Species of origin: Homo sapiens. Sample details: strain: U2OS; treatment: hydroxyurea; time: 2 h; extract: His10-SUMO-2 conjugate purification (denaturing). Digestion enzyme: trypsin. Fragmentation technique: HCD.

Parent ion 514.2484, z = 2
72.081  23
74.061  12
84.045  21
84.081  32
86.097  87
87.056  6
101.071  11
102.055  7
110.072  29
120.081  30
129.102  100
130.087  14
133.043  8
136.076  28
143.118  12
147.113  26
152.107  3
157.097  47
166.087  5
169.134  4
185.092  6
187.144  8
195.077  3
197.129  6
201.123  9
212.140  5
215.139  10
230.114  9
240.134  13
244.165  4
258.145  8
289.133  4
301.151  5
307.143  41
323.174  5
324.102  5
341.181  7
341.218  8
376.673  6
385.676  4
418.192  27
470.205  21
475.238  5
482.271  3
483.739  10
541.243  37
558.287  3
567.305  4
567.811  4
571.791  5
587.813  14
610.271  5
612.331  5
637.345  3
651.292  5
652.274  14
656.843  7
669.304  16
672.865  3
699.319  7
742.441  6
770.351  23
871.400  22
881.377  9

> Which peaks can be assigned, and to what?
147.113 y(1)
307.143 y(2)
470.205 y(3)
541.243 y(4)
669.304 y(5)
770.351 y(6)
385.676 y(6) 2+
871.400 y(7)
157.097 b(1)
258.145 b(2)
558.287 b(5)
881.377 b(7)
130.087 y(1)-NH3
289.133 y(2)-H2O
652.274 y(5)-NH3
376.673 y(6)-H2O 2+
240.134 b(2)-H2O
341.181 b(3)-H2O
129.102 a(1)
230.114 internal TQ
301.151 internal TQA
324.102 internal YC[+57.0215]
74.061 Imm-T
84.045 Imm-Q-NH3
84.081 Imm-K-NH3
86.097 Imm-L/I
101.071 Imm-Q
133.043 Imm-C(cam)
136.076 Imm-Y

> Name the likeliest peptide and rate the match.
[+43.0058]-LTTQAYC[+57.0215]K
Assignment confidence: high
Competing matches: none